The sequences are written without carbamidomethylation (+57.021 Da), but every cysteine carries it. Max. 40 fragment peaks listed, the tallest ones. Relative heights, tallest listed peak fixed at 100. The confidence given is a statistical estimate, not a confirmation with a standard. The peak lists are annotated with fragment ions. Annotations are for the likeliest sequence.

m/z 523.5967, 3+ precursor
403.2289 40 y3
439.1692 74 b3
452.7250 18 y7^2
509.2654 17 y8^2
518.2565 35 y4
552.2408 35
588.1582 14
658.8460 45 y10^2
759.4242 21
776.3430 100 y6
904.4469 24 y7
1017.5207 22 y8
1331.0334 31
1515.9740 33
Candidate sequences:
1. DHWLLKEEDIDR 99%
Mods: none
Elemental formula: C69H105N19O23
Monoisotopic mass: 1567.7631 Da
Precursor mass error: +3.3 ppm
Observed mass: 1567.768 Da
Order taken from the database: D1-H2, I10-R12

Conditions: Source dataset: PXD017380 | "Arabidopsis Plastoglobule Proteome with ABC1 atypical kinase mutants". Species of origin: Arabidopsis thaliana. The sample: strain: Col-0; time: 2.5 weeks growth; medium: soil, 16 hour photoperiod. Protein cleavage by trypsin. Analysis was carried out on Q Exactive.